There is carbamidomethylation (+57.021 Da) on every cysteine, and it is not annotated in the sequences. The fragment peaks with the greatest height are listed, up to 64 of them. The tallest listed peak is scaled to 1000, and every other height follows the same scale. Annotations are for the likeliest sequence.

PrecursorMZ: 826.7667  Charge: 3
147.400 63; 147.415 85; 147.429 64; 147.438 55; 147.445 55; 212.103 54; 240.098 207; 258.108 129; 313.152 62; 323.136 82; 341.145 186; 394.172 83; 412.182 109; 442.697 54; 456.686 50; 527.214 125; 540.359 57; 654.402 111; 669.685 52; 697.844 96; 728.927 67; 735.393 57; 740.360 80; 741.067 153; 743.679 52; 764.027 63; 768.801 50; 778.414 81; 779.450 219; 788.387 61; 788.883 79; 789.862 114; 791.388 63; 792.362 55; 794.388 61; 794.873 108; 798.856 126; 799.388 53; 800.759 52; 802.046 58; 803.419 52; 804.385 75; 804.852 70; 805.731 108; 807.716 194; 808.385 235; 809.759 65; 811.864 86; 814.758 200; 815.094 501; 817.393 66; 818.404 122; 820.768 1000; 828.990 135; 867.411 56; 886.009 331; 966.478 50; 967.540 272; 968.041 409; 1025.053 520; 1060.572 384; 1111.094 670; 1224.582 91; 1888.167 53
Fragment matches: 240.098 b2-H2O+, 258.108 b2+, 341.145 b3-H2O+, 412.182 b4-H2O+, 527.214 b5-H2O+, 728.927 y14++, 741.067 y21+++, 779.450 y15++, 820.768 p-H2O+++, 828.990 y16++, 886.009 y17++, 967.540 y18++, 968.041 y18++ isotope, 1025.053 y19++, 1060.572 y20++, 1111.094 y21++
Top candidate: EQTADYNVTIIATDKGKPALSSR (90%)
PTMs: none | Molecular formula: C106H176N30O38 | Mass error: +0.8 ppm | Matched intensity: 54% | Precursor neutral mass: 2477.278 Da | Order not fixed by the main ion series: E1-Q2, I10-R23

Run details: Experimental condition: run type: standard. These are HCD spectra. The peptides are synthetic standards.